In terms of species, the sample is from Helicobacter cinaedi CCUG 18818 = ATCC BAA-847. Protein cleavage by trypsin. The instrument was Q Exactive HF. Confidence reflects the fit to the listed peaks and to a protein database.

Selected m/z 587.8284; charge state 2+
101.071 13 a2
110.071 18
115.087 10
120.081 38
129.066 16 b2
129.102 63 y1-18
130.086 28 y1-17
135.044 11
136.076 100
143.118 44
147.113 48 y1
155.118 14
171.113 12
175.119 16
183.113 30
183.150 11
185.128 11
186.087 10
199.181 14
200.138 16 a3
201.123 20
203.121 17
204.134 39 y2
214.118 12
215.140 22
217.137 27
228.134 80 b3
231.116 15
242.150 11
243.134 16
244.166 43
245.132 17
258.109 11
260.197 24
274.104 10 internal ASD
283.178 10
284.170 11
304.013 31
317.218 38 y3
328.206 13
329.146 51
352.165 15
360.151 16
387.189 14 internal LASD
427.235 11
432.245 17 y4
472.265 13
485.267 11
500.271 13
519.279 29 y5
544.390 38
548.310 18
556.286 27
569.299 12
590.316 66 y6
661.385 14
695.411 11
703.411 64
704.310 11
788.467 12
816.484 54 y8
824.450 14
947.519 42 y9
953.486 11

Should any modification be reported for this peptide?
Nope.

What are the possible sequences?
1. GAVMLLASDLGK (0.99)

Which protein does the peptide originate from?
3-oxoacyl-[acyl-carrier-protein] reductase (HCBAA847_0755, A0AAI8QGS3), residues 236 to 247.

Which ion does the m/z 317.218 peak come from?
m/z 317.218 corresponds to y3, i.e. the last 3 residues (LGK), charge 1+.